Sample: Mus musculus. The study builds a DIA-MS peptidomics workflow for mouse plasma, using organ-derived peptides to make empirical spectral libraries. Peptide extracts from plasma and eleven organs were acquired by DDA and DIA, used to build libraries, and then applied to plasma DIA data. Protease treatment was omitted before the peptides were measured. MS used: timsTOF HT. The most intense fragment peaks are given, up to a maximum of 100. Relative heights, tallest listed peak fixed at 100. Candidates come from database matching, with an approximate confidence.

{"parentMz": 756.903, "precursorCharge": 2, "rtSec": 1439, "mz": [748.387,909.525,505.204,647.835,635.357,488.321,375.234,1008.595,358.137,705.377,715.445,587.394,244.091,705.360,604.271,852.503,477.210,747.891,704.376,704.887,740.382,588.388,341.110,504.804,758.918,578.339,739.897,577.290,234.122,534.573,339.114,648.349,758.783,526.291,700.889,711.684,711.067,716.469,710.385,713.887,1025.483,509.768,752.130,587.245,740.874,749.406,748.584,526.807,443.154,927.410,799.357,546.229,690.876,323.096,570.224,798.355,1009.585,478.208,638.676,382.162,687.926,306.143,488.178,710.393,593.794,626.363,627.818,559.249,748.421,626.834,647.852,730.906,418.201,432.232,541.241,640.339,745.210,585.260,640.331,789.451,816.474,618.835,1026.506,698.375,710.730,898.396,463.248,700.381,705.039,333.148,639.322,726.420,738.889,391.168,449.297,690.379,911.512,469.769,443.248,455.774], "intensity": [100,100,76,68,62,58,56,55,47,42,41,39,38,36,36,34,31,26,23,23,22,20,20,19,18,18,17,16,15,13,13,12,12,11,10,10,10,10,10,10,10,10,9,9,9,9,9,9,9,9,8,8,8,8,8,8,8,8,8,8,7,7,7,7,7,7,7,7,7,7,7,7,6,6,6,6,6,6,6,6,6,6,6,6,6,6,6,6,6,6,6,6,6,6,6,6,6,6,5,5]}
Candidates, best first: {"NENFVGHQVLRIS": "99%"}
Modifications: none; Elemental formula: C66H105N21O20; Theoretical neutral mass: 1511.7845 Da; Intensity explained: 60%; Cleavages seen: 11 of 12; Protein: Carboxypeptidase A1 (Cpa1, Q7TPZ8); Residues: 17-29; Protein's organism: Mus musculus; Precursor neutral mass: 1511.791 Da; Order not shown by the fragments: N1-E2
Marked peaks: 244.091: b2; 341.110: b3-NH3; 358.137: b3; 375.234: y3; 391.168: b7-NH3++; 477.210: a4; 488.178: b4-NH3; 488.321: y4; 504.804: y9++; 505.204: b4; 578.339: y10++; 587.245: b5-NH3; 587.394: y5; 604.271: b5; 626.363: y11-H2O++; 626.834: y11-NH3++; 635.357: y11++; 639.322: b11-NH3++; 647.835: b11++; 690.876: y12-H2O++; 704.376: b12++; 715.445: y6; 747.891: parent-H2O++; 748.387: parent-NH3++; 798.355: b7; 852.503: y7; 909.525: y8; 1008.595: y9; 1025.483: b9